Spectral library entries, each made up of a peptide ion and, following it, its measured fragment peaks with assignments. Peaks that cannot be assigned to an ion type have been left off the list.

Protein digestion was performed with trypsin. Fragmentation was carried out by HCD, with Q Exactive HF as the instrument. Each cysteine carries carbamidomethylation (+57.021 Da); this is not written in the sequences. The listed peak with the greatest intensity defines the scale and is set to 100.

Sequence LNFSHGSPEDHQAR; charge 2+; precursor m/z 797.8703
[
mz=101.071 | int=6 | id=imm(Q)
mz=110.071 | int=71 | id=imm(H)
mz=112.087 | int=5 | id=imm(R-NH3)
mz=120.080 | int=16 | id=imm(F)
mz=158.092 | int=6 | id=y1-NH3
mz=167.092 | int=12 | id=int HG-CO
mz=175.118 | int=33 | id=y1
mz=195.088 | int=15 | id=int HG
mz=197.102 | int=9 | id=int SH-CO
mz=200.138 | int=10 | id=a2
mz=207.087 | int=4 | id=int SH-H2O
mz=211.106 | int=12 | id=b2-NH3
mz=225.097 | int=21 | id=int SH
mz=228.133 | int=65 | id=b2
mz=234.122 | int=6 | id=int NF-CO
mz=235.107 | int=4 | id=int FS
mz=246.156 | int=12 | id=y2
mz=262.117 | int=8 | id=int NF
mz=264.108 | int=5 | id=int SHG-H2O
mz=282.119 | int=17 | id=int SHG
mz=369.149 | int=4 | id=int SHGS
mz=374.210 | int=5 | id=y3
mz=375.202 | int=12 | id=b3
mz=444.224 | int=5 | id=b4-H2O
mz=494.240 | int=6 | id=y4-NH3
mz=498.721 | int=5 | id=y9++
mz=511.272 | int=100 | id=y4
mz=558.247 | int=12 | id=y10-H2O++
mz=567.254 | int=38 | id=y10++
mz=571.298 | int=13 | id=a5
mz=581.279 | int=11 | id=b5-H2O
mz=599.291 | int=8 | id=b5
mz=610.776 | int=12 | id=y11++
mz=611.275 | int=14 | id=b11++
mz=626.297 | int=16 | id=y5
mz=638.296 | int=5 | id=b6-H2O
mz=656.311 | int=10 | id=b6
mz=675.300 | int=6 | id=b12++
mz=684.300 | int=12 | id=y12++
mz=715.349 | int=6 | id=a7
mz=725.323 | int=4 | id=b7-H2O
mz=726.327 | int=5 | id=b7-NH3
mz=732.317 | int=4 | id=y13-H2O++
mz=732.812 | int=5 | id=y13-NH3++
mz=741.327 | int=8 | id=y13++
mz=741.825 | int=11 | id=y13++ isotope
mz=743.350 | int=14 | id=b7
mz=788.867 | int=13 | id=precursor-H2O++
mz=789.355 | int=13 | id=precursor-NH3++
mz=834.374 | int=4 | id=y7-H2O
mz=835.370 | int=6 | id=y7-NH3
mz=852.391 | int=73 | id=y7
mz=939.426 | int=28 | id=y8
mz=978.432 | int=7 | id=y9-H2O
mz=979.421 | int=6 | id=y9-NH3
mz=996.444 | int=98 | id=y9
mz=1084.447 | int=9 | id=b10
mz=1133.497 | int=28 | id=y10
mz=1220.524 | int=16 | id=y11
mz=1367.596 | int=4 | id=y12
]
Posterior probability: 99%

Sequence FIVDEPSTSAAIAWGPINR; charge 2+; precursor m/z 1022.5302
[
mz=102.055 | int=5 | id=imm(E)
mz=120.080 | int=54 | id=imm(F)
mz=155.081 | int=5 | id=int GP
mz=158.091 | int=5 | id=y1-NH3
mz=159.076 | int=4 | id=int SA
mz=159.091 | int=4 | id=imm(W)
mz=167.080 | int=4 | id=int PS-H2O
mz=175.118 | int=22 | id=y1
mz=185.091 | int=6 | id=int PS
mz=185.128 | int=4 | id=int AI
mz=185.165 | int=6 | id=int IV-CO
mz=187.106 | int=5 | id=int VD-CO
mz=200.138 | int=5 | id=int IN-CO
mz=211.144 | int=5 | id=int PI
mz=213.159 | int=7 | id=int IV
mz=215.101 | int=20 | id=int VD
mz=227.102 | int=6 | id=int EP
mz=228.133 | int=4 | id=int IN
mz=233.164 | int=90 | id=a2
mz=245.075 | int=16 | id=int DE
mz=261.159 | int=77 | id=b2
mz=268.128 | int=6 | id=int PST-H2O
mz=286.139 | int=5 | id=int PST
mz=289.160 | int=8 | id=y2
mz=325.189 | int=5 | id=int PIN
mz=342.125 | int=4 | id=int DEP
mz=344.144 | int=22 | id=int VDE
mz=457.231 | int=4 | id=int IVDE
mz=475.252 | int=11 | id=b4
mz=499.297 | int=14 | id=y4
mz=515.245 | int=7 | id=int PSTSAA
mz=556.319 | int=41 | id=y5
mz=604.294 | int=7 | id=b5
mz=742.400 | int=28 | id=y6
mz=813.434 | int=51 | id=y7
mz=926.520 | int=17 | id=y8
mz=997.555 | int=26 | id=y9
mz=1068.599 | int=18 | id=y10
mz=1155.617 | int=20 | id=y11
mz=1256.663 | int=13 | id=y12
mz=1343.703 | int=11 | id=y13
mz=1440.754 | int=100 | id=y14
mz=1684.818 | int=15 | id=y16
]
Posterior probability: 99%